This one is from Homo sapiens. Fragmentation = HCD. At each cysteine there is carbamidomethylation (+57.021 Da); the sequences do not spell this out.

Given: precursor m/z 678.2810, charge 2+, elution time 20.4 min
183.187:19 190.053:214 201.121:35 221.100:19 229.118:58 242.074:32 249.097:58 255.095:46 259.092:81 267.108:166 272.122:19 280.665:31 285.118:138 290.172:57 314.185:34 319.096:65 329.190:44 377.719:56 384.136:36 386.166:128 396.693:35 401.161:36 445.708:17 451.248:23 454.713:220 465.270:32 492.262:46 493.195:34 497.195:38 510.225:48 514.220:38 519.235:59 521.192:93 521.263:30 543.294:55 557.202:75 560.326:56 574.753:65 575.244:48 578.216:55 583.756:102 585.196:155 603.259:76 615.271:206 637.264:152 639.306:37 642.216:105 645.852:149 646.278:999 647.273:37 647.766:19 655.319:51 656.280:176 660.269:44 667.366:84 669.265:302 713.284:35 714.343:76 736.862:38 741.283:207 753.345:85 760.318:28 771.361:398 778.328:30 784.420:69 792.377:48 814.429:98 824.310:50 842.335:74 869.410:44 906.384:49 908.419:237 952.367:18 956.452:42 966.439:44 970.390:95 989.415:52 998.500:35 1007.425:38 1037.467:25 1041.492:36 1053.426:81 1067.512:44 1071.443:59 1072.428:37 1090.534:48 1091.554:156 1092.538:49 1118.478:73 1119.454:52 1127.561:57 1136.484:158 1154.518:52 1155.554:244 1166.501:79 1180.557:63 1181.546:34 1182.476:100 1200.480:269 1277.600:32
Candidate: [+42.0106]-M[+15.9949]EEHGVTQTEH - confident, 99%
Modifications: acetylation on the N-terminus and oxidation on M1; Precursor error: +1.1 ppm; Explained intensity: 58%; Species: Homo sapiens; Residues whose order the peaks leave open: none
Ions assigned: y2 (285.118) | y3 (386.166) | y4 (514.220) | y5 (615.271) | y6 (714.343) | y7 (771.361) | y8 (908.419) | y8^2 (454.713) | y9 (1037.467) | y9^2 (519.235) | y10 (1166.501) | y10^2 (583.756) | b1 (190.053) | b2 (319.096) | b4 (585.196) | b5 (642.216) | b6 (741.283) | b7 (842.335) | b8 (970.390) | b9 (1071.443) | b10 (1200.480) | y2-H2O (267.108) | y4-NH3 (497.195) | y7-H2O (753.345) | y8-H2O^2 (445.708) | y9-H2O^2 (510.225) | y10-H2O^2 (574.753) | y10-NH3^2 (575.244) | b2-CH4SO (255.095) | b5-CH4SO (578.216) | b9-H2O (1053.426) | b10-CH4SO (1136.484) | b10-H2O (1182.476) | a4 (557.202) | precursor-CH4SO^2 (646.278) | internal-VT (201.121) | internal-EE (259.092)